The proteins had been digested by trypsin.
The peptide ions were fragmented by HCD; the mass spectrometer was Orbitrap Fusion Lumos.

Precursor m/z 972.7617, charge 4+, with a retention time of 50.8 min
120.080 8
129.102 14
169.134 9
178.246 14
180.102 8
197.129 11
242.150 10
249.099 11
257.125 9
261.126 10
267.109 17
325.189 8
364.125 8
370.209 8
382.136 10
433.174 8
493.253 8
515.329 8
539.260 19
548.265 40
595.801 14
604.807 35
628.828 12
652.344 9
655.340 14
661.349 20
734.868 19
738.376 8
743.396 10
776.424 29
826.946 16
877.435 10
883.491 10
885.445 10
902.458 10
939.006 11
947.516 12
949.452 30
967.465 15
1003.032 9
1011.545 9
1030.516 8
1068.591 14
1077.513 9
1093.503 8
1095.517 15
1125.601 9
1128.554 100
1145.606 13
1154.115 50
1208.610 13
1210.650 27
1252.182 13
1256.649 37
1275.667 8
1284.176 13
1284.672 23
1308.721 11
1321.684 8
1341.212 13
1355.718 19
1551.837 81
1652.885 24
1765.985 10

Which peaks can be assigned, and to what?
{"515.329": "y4+", "902.458": "y7+ +EEE", "1128.554": "y9+ +PE", "1256.649": "y10+ +K", "628.828": "y10++", "1355.718": "y11+ +V", "1551.837": "y13+ +PV", "776.424": "y13++", "1652.885": "y14+ +T", "826.946": "y14++", "1765.985": "y15+ +L", "883.491": "y15++", "947.516": "y16++ +Q", "1011.545": "y17++ +Q", "1125.601": "y19++ +DL", "1154.115": "y20++ +G", "1210.650": "y21++ +I", "1284.176": "y22++ +M(ox)", "267.109": "b2+ +EH", "382.136": "b3+ +D", "967.465": "b9+", "1095.517": "b10+ +Q", "548.265": "b10++", "1208.610": "b11+ +L", "604.807": "b11++", "1321.684": "b12+ +L", "661.349": "b12++", "734.868": "b13++ +M(ox)", "877.435": "b16++ +IGD", "939.006": "y16-NH3++", "1003.032": "y17-NH3++", "1145.606": "y20-NH3++", "1252.182": "y22-CH4SO++", "1275.667": "y22-NH3++", "249.099": "b2-H2O+", "364.125": "b3-H2O+", "949.452": "b9-H2O+", "1077.513": "b10-H2O+", "539.260": "b10-H2O++", "595.801": "b11-H2O++", "652.344": "b12-H2O++", "169.134": "PV-CO internal", "197.129": "PV internal", "242.150": "QL internal", "257.125": "QQ internal", "261.126": "LM(ox) internal", "370.209": "LQQ internal", "433.174": "M(ox)IGD internal", "120.080": "imm. F", "1284.672": "y22++ isotope"}

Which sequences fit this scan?
EHDKPFGGVQLLM(ox)IGDLQQLTPVVKPEEEELLNR
Assignment confidence: 99%

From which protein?
DNA repair and recombination protein, putative helicase (PI172_0456, A0AAD1BGE5), residues 135 to 168 (other genes whose proteins hold it: 5).

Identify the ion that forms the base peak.
What appears at m/z 1128.554 is y9+, namely the last 9 residues (PEEEELLNR), charge 1+.

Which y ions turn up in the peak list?
y4, y7, y9, y10, y11, y13, y14, y15, y16, y17, y19, y20, y21 and y22.